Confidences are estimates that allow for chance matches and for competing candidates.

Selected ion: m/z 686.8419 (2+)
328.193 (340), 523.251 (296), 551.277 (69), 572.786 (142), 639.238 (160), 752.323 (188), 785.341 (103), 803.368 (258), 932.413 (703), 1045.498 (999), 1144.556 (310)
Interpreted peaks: y5 (551.277), y7 (803.368), y8 (932.413), y9 (1045.498), y9++ (523.251), y10 (1144.556), y10++ (572.786)
ID: DLVIES[+27.9949]HDAAFK (40%)
Neutral mass: 1371.669 Da

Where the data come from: Sample from Arabidopsis thaliana. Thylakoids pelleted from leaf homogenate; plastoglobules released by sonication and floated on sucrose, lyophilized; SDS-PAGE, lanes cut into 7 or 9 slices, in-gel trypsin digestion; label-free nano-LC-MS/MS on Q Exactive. Proteins were proteolysed with trypsin. The experiment used Q Exactive as its mass spectrometer.